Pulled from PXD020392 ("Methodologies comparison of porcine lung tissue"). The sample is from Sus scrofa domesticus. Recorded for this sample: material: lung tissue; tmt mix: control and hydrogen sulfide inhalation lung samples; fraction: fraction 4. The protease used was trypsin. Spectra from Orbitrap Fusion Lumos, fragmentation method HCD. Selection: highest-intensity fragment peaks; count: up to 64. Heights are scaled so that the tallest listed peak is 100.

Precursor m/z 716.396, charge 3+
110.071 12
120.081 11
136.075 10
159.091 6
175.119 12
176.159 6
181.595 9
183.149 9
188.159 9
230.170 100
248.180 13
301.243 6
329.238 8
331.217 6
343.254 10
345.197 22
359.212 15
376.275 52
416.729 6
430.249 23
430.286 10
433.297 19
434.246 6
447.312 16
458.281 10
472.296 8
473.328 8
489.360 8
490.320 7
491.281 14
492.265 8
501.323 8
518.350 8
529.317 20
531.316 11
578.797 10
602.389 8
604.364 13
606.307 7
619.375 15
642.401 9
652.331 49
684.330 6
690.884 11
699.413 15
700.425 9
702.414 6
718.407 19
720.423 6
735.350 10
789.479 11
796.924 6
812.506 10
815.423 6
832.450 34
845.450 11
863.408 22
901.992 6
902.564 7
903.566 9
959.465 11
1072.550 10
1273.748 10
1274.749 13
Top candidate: (+229.16)-DLPPDTALLDLQNNK(+229.16) and a sodium ion in place of a proton (+21.982 Da), position not fixed by the fragments - 0.90
Precursor neutral mass: 2146.166 Da
Fragment ions: 230.170 (cleaved tag); 376.275 (y1); 345.197 (b1); 604.364 (y3); 845.450 (y13^2+); 690.884 (y10^2+); 458.281 (b2); 430.286 (a2); 490.320 (y2); 796.924 (y12^2+); 901.992 (y14^2+)